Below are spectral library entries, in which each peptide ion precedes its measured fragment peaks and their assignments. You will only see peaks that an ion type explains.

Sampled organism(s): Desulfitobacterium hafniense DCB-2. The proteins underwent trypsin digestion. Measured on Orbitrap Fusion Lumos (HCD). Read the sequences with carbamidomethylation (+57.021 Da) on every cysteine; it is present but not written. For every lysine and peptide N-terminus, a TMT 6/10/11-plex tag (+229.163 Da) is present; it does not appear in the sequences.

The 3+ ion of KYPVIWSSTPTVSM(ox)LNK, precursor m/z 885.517
159.093	35	imm W
171.114	15	internal-TP-CO
181.098	28	internal-TP-H2O
199.109	14	internal-TP
230.172	74	whole tag
235.076	12	internal-SM(ox)
375.752	38	b2 2+
376.279	26	y1
424.279	26	b3 2+
473.813	100	b4 2+
490.322	42	y2
530.356	59	b5 2+
559.437	13	a1
587.432	59	b1
603.406	24	y3
623.399	21	b6 2+
657.910	17	b7-H2O 2+
666.910	18	b7 2+
686.442	29	y4-CH4SO
701.423	12	b8-H2O 2+
722.501	22	a2
750.498	40	b2
773.476	66	y5-CH4SO
837.476	14	y5
872.549	18	y6-CH4SO
918.624	34	a4
946.618	50	b4
973.590	9	y7-CH4SO
1031.711	15	a5
1059.703	47	b5
1070.648	62	y8-CH4SO
1134.644	16	y8
1245.786	12	b6
Confidence: 0.99

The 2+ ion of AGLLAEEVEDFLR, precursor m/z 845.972
120.082	74	imm F
158.094	18	y1-NH3
175.120	71	y1
230.172	100	whole tag
271.179	16	y2-NH3
273.215	17	a1
301.210	17	b1
344.148	13	internal-VED
358.232	33	b2
435.275	87	y3
443.322	27	a3
471.317	44	b3
550.303	27	y4
584.403	40	b4
655.439	38	b5
784.483	30	b6
907.463	17	y7
913.525	56	b7
1107.545	30	y9
1141.638	23	b9
1220.627	15	y10
1256.662	41	b10
1390.729	16	y12
Confidence: 0.99

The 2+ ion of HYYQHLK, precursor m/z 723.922
110.072	15	imm H
136.076	3	imm Y
223.156	5	internal-HL-CO
230.171	100	whole tag
251.152	7	internal-HL
266.126	3	internal-QH
299.141	3	internal-YY-CO
327.136	2	internal-YY
339.236	23	a1
367.231	46	b1
376.278	40	y1
379.211	2	internal-QHL
429.191	8	internal-YQH
489.363	31	y2
502.301	11	a2
530.296	27	b2
592.255	6	internal-YYQH
626.422	32	y3
665.364	8	a3
693.360	20	b3
736.470	4	y4-H2O
737.456	8	y4-NH3
754.482	8	y4
793.424	8	a4
821.419	29	b4
917.545	15	y5
930.483	14	a5
958.478	15	b5
1043.566	2	a6
1071.562	5	b6
1080.609	15	y6
Confidence: 0.99

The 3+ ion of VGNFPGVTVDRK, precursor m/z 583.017
120.082	20	imm F
230.172	100	whole tag
266.694	8	y2 2+
301.246	8	a1
376.279	27	y1
500.307	16	b3
619.381	9	a4
630.382	5	y3-NH3
647.376	7	b4
709.907	5	y11 2+
710.409	7	y11 2+ isotope
801.452	8	b6
1100.670	9	y8
Confidence: 0.99